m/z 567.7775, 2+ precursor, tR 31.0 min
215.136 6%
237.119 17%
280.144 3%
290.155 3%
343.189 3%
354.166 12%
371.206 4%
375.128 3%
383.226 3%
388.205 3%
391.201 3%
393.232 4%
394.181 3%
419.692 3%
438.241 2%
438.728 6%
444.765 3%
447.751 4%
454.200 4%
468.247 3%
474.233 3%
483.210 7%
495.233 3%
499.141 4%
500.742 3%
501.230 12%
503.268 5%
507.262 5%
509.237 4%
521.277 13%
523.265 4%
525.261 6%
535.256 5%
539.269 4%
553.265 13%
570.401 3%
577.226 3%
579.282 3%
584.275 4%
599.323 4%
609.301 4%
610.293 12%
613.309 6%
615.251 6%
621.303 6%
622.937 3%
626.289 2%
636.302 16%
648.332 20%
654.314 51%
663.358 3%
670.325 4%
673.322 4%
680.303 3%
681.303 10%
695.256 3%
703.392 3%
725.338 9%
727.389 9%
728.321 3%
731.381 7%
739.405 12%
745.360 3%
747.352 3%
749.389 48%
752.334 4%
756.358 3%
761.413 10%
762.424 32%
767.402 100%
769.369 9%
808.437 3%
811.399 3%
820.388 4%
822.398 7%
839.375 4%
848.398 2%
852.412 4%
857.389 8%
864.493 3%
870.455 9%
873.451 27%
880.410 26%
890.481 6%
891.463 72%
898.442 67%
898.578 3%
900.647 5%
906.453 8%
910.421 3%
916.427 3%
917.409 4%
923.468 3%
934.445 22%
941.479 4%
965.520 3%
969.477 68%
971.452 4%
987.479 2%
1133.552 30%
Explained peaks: y2 = 237.119, y7 = 820.388, y8 = 934.445, b5 = 553.265, b6 = 654.314, b7 = 767.402, b8 = 898.442, b9 = 969.477, y8-H2O = 916.427, y8-NH3 = 917.409, b5-H2O = 535.256, b6-H2O = 636.302, b7-H2O = 749.389, a7 = 739.405, a9 = 941.479, internal-TL = 215.136, internal-NTHT = 454.200
Best match: SLNTHTLMAF (0.99)
Chemical formula: C50H79N13O15S | Theoretical neutral mass: 1133.5539 Da | Error: -11.9 ppm | Intensity explained: 44% | Cleavages seen: 7 of 9 | Source protein: Proteasome subunit beta (PDIGIT_LOCUS14993, A0A9W4XSC0) | Position in protein: 176-185 | Protein's organism: Periconia digitata | Specificity: one end was not made by the enzyme | Order not fixed by the main ion series: S1-L2, T4-H5

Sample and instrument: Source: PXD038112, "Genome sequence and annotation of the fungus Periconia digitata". Species: Periconia digitata. Experimental condition: strain: Y3 (CNCM I-4278); material: mycelium. Protease: trypsin. The data come from timsTOF Pro.